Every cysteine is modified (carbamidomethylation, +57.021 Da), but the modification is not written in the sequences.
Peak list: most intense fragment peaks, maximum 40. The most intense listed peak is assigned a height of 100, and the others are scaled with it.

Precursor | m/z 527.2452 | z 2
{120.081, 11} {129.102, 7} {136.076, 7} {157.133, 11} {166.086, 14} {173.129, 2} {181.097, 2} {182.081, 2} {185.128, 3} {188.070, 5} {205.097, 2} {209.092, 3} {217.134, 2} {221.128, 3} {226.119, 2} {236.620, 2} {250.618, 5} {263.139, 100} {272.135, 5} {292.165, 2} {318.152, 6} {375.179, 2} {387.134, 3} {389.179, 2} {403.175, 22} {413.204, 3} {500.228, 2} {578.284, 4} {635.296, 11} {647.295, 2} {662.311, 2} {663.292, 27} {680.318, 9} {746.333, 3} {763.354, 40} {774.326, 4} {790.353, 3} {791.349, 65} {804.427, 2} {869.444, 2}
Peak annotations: 166.086 = y(1) +F, 263.139 = y(2) +P, 272.135 = b(2) +RD, 403.175 = b(3) +M, 500.228 = b(4) +P, 250.618 = b(4)++, 663.292 = b(5) +Y, 791.349 = b(6) +Q, 774.326 = b(6)-NH3, 375.179 = a(3), 635.296 = a(5), 763.354 = a(6), 226.119 = internal QP, 389.179 = internal PYQ, 120.081 = imm F, 136.076 = imm Y
Proposed peptide: RDMPYQPF
Reliability: confident, 99%
PTMs: none
Monoisotopic mass: 1052.4750 Da
Mass error: +0.8 ppm
Explained intensity: 79%
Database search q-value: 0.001
Protein: Eukaryotic translation initiation factor 3 subunit D (EIF3D, O15371)
Species: Homo sapiens

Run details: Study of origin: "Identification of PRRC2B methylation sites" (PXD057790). Material from Homo sapiens was analysed. Enzyme used for proteolysis: chymotrypsin. Fragment spectra were generated by HCD and measured on Q Exactive.